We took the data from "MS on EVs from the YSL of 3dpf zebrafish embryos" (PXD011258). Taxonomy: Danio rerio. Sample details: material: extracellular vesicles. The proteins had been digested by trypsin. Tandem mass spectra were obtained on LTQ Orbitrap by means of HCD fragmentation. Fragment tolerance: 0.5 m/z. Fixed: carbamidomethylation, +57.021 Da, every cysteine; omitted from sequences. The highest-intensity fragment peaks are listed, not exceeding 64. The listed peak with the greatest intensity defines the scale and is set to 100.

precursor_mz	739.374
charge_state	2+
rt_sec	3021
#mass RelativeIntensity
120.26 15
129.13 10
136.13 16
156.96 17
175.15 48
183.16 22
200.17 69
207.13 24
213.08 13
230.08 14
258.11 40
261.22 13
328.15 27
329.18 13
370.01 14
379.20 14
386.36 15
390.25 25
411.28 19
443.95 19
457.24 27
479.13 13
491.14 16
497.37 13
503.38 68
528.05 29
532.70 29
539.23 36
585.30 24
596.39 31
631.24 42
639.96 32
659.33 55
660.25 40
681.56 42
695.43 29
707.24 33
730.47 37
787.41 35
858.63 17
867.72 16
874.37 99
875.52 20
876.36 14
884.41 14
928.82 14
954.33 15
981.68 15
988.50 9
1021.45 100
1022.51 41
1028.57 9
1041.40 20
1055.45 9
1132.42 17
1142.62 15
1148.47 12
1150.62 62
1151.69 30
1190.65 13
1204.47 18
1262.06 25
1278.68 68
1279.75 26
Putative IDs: {"AQQEFSQGVLTNR": "firm, 99%"}
Modified residues: none
Share of listed intensity explained: 51%
Bonds covered: 9 of 12
Protein match: Secretory carrier-associated membrane protein (scamp2, Q7ZV08)
Neutral mass: 1476.733 Da
What each peak is: 175.15: y(1), 390.25: y(3), 503.38: y(4), 659.33: y(6), 787.41: y(7), 874.37: y(8), 1021.45: y(9), 1150.62: y(10), 1278.68: y(11), 639.96: y(11)^2, 200.17: b(2), 328.15: b(3), 457.24: b(4), 585.30: y(5)-NH3, 183.16: b(2)-NH3, 730.47: p-H2O^2, 875.52: y(8) 13C, 1022.51: y(9) 13C, 1151.69: y(10) 13C, 1279.75: y(11) 13C